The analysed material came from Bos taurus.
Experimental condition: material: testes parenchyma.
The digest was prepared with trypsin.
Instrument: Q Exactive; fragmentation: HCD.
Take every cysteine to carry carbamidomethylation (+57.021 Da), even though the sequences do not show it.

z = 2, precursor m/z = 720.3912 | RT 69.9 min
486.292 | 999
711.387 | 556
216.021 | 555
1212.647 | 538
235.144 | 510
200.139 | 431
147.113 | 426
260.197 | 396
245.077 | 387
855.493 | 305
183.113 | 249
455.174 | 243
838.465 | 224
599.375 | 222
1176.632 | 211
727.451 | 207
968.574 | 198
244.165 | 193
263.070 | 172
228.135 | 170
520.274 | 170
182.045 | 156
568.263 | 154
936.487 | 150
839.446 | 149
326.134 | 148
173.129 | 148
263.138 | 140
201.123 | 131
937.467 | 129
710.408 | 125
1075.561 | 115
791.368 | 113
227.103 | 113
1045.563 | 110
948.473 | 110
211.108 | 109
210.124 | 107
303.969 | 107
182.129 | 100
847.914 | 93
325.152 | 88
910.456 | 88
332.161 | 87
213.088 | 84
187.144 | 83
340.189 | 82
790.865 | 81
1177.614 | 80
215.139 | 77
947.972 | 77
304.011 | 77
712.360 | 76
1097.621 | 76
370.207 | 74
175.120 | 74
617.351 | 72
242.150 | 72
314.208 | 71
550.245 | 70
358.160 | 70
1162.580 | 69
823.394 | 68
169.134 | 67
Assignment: QVDELQQLPELK
Reliability: firm
Could also be: none found
Modifications: none
Calculated monoisotopic mass: 1438.7668 Da
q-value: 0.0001
Residues whose order the peaks leave open: Q1-V2, P9-E10
Annotated peaks:
y1 147.113
y2 260.197
y4 486.292
y5 599.375
y7 855.493
y8 968.574
y9 1097.621
y10 1212.647
b2 228.135
y6-NH3 710.408
y7-NH3 838.465
b2-H2O 210.124
b2-NH3 211.108
b3-H2O 325.152
b3-NH3 326.134
b4-NH3 455.174
b5-NH3 568.263
b7-H2O 823.394
b8-H2O 936.487
b8-NH3 937.467
b10-H2O 1162.580
a2 200.139
precursor-H2O^2 711.387
internal PE 227.103
internal LQ 242.150
internal DE 245.077
internal LPE 340.189
internal DEL 358.160
internal LQQ 370.207